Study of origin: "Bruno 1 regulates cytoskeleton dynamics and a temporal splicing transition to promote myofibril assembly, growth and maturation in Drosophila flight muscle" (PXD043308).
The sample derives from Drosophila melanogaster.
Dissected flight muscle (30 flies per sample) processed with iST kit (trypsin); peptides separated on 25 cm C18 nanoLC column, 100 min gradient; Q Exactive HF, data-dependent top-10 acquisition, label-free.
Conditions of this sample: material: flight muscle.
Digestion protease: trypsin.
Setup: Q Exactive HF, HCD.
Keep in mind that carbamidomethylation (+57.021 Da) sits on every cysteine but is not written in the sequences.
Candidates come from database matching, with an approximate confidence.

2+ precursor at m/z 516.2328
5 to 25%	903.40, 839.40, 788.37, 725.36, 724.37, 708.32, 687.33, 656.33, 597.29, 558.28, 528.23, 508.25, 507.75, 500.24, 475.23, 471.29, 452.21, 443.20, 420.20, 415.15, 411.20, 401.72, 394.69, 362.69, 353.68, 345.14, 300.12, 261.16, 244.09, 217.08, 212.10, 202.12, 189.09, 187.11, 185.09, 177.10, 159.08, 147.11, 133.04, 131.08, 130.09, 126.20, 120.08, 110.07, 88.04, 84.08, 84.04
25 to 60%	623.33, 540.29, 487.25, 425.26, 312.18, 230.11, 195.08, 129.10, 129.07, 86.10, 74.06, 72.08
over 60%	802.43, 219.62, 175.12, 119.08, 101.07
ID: GADTM(ox)DIHR
Confidence in the match: very high, 99%
Calculated mass: 1030.4502 Da | Error: +0.8 ppm | Share of listed intensity explained: 45% | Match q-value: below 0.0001 | Taxon: Drosophila melanogaster | Residues whose order the peaks leave open: G1-A2
Peak annotations:
T immonium	74.06
L/I immonium	86.10
D immonium	88.04
a2	101.07
H immonium	110.07
b2	129.07
y1	175.12
b3	244.09
y2	312.18
b4	345.14
y6-CH4SO²⁺	362.69
y6²⁺	394.69
y7-CH4SO²⁺	420.20
y3	425.26
y7-H2O²⁺	443.20
y7²⁺	452.21
y4	540.29
y5-CH4SO	623.33
y5	687.33
y6-CH4SO	724.37
y6	788.37
y7-CH4SO	839.40
y7	903.40